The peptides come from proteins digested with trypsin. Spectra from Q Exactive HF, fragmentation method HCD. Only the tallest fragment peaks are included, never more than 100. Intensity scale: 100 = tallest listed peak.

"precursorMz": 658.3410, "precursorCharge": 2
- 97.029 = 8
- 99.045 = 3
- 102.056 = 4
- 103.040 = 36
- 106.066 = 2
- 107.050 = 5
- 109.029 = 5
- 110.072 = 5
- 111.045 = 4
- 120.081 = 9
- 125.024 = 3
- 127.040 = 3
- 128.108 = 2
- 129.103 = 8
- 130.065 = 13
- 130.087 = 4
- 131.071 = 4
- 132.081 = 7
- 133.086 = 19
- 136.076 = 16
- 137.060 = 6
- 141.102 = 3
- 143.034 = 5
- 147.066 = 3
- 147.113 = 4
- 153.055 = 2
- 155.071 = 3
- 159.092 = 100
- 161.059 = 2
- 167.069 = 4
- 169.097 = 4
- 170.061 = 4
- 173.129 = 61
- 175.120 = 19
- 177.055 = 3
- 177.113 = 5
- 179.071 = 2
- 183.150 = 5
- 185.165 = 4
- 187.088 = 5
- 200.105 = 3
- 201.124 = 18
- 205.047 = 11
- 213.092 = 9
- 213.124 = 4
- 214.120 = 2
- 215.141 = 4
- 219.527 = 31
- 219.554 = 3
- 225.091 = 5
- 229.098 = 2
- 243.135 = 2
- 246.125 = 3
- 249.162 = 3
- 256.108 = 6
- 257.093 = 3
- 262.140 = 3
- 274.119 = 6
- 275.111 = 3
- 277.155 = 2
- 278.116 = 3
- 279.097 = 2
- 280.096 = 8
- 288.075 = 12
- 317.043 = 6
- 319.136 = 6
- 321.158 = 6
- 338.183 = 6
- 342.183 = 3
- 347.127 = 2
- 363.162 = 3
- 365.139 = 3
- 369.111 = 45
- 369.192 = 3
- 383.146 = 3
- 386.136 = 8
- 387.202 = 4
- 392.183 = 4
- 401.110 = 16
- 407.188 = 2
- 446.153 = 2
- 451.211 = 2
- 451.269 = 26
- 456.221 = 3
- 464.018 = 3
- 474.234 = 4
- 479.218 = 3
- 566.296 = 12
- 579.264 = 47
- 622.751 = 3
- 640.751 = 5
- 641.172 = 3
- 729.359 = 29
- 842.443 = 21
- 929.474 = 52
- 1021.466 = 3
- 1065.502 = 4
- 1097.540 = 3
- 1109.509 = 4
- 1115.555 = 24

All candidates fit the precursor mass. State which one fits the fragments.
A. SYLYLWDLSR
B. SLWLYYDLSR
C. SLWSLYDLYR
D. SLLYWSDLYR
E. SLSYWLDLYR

Choice C, SLWSLYDLYR. Ion types: b and y; matched: 1 for A, 5 for B, 11 for C, 6 for D and 7 for E.

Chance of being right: 0.99
Peak labels:
136.076 → Imm-Y
159.092 → Imm-W
173.129 → a2
175.120 → y1
201.124 → b2
246.125 → internal-WS-CO
249.162 → internal-LY-CO
256.108 → internal-WS-H2O
274.119 → internal-WS
277.155 → internal-LY
279.097 → internal-YD
321.158 → y2-NH3
338.183 → y2
369.192 → b3-H2O
387.202 → b3
392.183 → internal-LYD
451.269 → y3
456.221 → b4-H2O
474.234 → b4
479.218 → internal-SLYD
566.296 → y4
729.359 → y5
842.443 → y6
929.474 → y7
1097.540 → y8-H2O
1115.555 → y8